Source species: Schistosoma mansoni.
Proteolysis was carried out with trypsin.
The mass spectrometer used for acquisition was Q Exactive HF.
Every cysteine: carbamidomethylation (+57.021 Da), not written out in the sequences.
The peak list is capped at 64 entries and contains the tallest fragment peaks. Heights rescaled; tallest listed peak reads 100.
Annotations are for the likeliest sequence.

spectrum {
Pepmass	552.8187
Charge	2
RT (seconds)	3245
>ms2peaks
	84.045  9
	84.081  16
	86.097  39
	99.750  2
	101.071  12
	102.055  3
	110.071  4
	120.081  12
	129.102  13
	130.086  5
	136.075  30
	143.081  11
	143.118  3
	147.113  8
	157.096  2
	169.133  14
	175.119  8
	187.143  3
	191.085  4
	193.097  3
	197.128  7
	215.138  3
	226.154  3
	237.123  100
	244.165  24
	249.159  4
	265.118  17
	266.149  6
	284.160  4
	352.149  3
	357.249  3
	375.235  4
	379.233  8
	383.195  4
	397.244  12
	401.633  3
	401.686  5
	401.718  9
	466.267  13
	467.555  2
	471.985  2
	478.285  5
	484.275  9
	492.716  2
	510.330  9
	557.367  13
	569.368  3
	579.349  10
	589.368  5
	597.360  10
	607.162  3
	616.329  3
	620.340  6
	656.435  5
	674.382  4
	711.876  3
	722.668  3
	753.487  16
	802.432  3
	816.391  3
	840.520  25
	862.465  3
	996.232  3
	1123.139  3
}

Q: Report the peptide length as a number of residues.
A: It has 10 residues.

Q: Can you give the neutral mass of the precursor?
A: Taking the proton mass 1.00728 off the m/z and then multiplying by 2 gives 1103.623 Da.

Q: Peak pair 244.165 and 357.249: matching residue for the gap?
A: Delta = 113.084; match: leucine or isoleucine (L/I) (residue mass 113.084).

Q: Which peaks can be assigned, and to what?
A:
  84.08 immonium K-NH3
  86.10 immonium L/I
  129.10 y1-H2O+
  130.09 y1-NH3+
  136.08 immonium Y
  147.11 y1+
  169.13 int. PV-CO
  197.13 int. PV
  226.15 y2-H2O+
  237.12 a2+
  244.17 y2+
  265.12 b2+
  266.15 int. SPV-H2O
  284.16 int. SPV
  352.15 b3+
  357.25 y3+
  397.24 int. PVSL
  510.33 int. PVSLL
  557.37 y5+
  656.44 y6+
  753.49 y7+
  840.52 y8+

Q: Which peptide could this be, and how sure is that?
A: TYSPVSLLPK
Match confidence: 99%
Next best: none close

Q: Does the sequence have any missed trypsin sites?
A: Count: 0.

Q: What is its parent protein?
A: Phosphatidate cytidylyltransferase (G4VKI9), residues 427 to 436.

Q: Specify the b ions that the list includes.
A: b2 and b3.

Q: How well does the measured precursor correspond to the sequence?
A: The calculated m/z is 552.8186, so the error is +0.2 ppm.